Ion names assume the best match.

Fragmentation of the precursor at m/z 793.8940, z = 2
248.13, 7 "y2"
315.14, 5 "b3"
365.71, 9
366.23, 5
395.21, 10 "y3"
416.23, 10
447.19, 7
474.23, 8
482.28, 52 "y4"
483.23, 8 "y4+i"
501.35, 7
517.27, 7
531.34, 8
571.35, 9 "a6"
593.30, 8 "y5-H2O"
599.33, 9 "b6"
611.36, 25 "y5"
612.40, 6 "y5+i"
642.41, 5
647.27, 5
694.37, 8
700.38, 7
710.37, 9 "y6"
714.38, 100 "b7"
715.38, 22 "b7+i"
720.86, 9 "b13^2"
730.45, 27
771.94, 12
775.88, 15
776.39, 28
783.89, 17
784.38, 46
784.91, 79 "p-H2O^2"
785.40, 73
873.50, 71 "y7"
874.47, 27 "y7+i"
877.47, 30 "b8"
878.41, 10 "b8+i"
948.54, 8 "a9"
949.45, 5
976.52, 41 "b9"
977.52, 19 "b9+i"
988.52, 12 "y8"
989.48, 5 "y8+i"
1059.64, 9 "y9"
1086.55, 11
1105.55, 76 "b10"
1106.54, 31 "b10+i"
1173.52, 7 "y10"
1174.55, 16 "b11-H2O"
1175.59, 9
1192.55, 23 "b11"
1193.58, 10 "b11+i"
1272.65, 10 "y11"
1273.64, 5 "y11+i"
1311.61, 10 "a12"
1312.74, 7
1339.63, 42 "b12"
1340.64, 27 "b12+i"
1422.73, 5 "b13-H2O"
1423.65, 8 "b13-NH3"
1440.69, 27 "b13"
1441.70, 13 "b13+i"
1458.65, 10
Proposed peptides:
- ASRVNADYVESFTK 99%
PTMs: none
Formula: C69H107N19O24
Monoisotopic mass: 1585.7736 Da
Explained intensity: 72%
Bond coverage: 11 of 13
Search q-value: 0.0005

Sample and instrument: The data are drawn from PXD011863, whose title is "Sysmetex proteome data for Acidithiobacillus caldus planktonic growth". This one is from Acidithiobacillus caldus. Recorded for this sample: material: planktonic cells. Protease used: trypsin. Run on LTQ Orbitrap Elite. Fragment masses are of low resolution, good to about 0.5 m/z.